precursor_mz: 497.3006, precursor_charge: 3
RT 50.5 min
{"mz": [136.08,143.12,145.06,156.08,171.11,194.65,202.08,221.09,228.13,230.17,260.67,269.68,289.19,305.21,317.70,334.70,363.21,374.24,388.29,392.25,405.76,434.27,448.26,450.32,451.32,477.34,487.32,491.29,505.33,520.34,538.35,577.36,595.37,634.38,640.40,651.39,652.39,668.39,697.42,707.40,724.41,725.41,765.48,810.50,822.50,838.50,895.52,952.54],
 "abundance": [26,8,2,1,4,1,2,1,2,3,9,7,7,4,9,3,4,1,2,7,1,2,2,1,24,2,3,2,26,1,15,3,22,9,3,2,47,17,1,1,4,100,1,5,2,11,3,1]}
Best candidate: [TMTpro]-SLYGLGGSK[TMTpro] (secure)
Modifications: a TMTpro tag on the N-terminus and a TMTpro tag on K9 | Molecular formula: C55[13C]14H114N12[15N]4O19 | Cleavages seen: 8 of 8 | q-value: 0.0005 | Order taken from the database: none
Assigned peaks: 451.32 = y1 | 538.35 = y2 | 269.68 = y2^2 | 595.37 = y3 | 652.39 = y4 | 765.48 = y5 | 822.50 = y6 | 392.25 = b1 | 505.33 = b2 | 668.39 = b3 | 725.41 = b4 | 838.50 = b5 | 895.52 = b6 | 952.54 = b7 | 520.34 = y2-H2O | 260.67 = y2-H2O^2 | 577.36 = y3-H2O | 289.19 = y3-H2O^2 | 634.38 = y4-H2O | 317.70 = y4-H2O^2 | 374.24 = y5-H2O^2 | 487.32 = b2-H2O | 707.40 = b4-H2O | 477.34 = a2 | 640.40 = a3 | 697.42 = a4 | 810.50 = a5 | 491.29 = precursor-H2O^3 | 143.12 = internal-GL-CO | 145.06 = internal-GS | 171.11 = internal-GL | 202.08 = internal-GGS | 221.09 = internal-YG | 228.13 = internal-GLG | 136.08 = imm. Y | 305.21 = intact tag

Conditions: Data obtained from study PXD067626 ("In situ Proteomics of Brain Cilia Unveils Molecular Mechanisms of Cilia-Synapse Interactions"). Derived from Mus musculus. Experimental condition: extract: streptavidin-enriched biotinylated proteins; fraction: fraction 9. Enzyme used for proteolysis: trypsin. Fragment ions were generated by HCD.